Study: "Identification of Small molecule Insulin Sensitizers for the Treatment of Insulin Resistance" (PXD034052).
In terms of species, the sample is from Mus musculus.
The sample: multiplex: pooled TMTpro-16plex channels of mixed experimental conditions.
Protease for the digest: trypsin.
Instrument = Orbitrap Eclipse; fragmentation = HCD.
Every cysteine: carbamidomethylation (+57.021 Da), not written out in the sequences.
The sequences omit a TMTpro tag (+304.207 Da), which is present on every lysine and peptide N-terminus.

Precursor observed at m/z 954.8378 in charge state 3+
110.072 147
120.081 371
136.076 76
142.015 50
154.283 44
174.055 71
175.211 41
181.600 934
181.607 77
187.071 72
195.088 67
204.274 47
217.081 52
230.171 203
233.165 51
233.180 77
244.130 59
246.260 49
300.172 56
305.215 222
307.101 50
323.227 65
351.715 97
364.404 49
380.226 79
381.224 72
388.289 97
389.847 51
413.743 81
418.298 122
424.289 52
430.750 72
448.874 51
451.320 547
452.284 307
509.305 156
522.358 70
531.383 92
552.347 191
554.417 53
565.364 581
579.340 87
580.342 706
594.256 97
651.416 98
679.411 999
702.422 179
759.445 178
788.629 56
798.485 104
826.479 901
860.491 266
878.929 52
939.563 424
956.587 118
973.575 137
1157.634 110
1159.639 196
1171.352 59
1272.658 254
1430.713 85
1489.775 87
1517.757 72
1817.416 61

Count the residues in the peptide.
21 amino acid residues.

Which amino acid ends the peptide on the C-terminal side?
Lysine (K)

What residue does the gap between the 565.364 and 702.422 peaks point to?
The two peaks differ by 137.058; this matches histidine (H), residue mass 137.059.

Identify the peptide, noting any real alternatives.
FGAVFLW[Dioxidation]DTGSSVGEITGHNK - 0.90

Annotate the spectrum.
451.32	y1 +K
565.36	y2 +N
702.42	y3 +H
351.72	y3^2+
759.45	y4 +G
380.23	y4^2+
860.49	y5 +T
430.75	y5^2+
973.58	y6 +I
1159.64	y8 +GE
452.28	b1 +F
509.31	b2 +G
580.34	b3 +A
679.41	b4 +V
826.48	b5 +F
939.56	b6 +L
1157.63	b7 +W[Dioxidation]
1272.66	b8 +D
1517.76	b11 +TGS
424.29	a1
552.35	a3
651.42	a4
798.49	a5
1489.78	a11
187.07	internal-GE
195.09	internal-GH
217.08	internal-DT
244.13	internal-SVG
594.26	internal-FLW[Dioxidation]D
110.07	immonium H
120.08	immonium F
305.22	intact tag

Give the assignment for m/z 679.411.
The signal at m/z 679.411 is annotated b4: the first 4 residues (FGAV), charge 1+.

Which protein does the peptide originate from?
WD repeat-containing protein 1 (Wdr1, O88342), residues 127 to 147.

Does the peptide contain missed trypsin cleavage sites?
None.